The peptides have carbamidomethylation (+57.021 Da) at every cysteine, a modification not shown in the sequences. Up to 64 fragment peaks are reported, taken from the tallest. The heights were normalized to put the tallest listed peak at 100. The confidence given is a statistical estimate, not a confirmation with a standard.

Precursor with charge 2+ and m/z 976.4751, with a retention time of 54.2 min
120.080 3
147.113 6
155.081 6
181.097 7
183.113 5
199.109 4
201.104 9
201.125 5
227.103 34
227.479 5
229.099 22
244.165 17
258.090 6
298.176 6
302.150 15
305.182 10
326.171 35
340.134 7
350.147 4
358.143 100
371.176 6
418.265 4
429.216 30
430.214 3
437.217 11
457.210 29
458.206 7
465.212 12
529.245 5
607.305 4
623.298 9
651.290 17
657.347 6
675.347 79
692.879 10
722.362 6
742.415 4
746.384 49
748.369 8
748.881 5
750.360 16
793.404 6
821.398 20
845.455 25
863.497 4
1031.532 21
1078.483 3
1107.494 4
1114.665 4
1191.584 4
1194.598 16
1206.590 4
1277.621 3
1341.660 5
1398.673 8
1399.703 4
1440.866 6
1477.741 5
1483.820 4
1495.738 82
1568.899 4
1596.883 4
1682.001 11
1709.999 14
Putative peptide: MPEVPGFYWVAPCISAK, 0.99
Modifications: only the fixed ones
Molecular formula: C92H134N20O23S2
Theoretical neutral mass: 1950.9372 Da
Bonds covered: 13 of 16
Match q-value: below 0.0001
Observed mass: 1950.936 Da
Order not fixed by the main ion series: M1-P2, P12-C13, S15-A16
Annotation:
120.080	immonium F
147.113	y1
155.081	int(PG)
199.109	int(PE-CO)
201.104	a2
201.125	y2-NH3
227.103	int(PE)
229.099	b2
258.090	int(PC)
302.150	int(PGF)
305.182	y3
326.171	int(PEV)
340.134	b3-H2O
350.147	int(YW)
358.143	b3
371.176	int(PCI)
418.265	y4
429.216	a4
457.210	b4
458.206	int(PCIS)
465.212	int(PGFY)
529.245	int(PCISA)
651.290	int(PGFYW)
657.347	y6-H2O
675.347	y6
746.384	y7
748.369	y13²⁺
750.360	int(PGFYWV)
845.455	y8
1031.532	y9
1107.494	b9
1194.598	y10
1341.660	y11
1398.673	y12
1477.741	y13-H2O
1495.738	y13

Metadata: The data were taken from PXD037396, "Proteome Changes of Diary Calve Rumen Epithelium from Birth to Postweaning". The biological material was derived from Bos taurus. Experimental condition: strain: Holstein; material: rumen epithelium. The peptides come from proteins digested with trypsin. The fragmentation method was HCD, and the measurements were made on Q Exactive HF.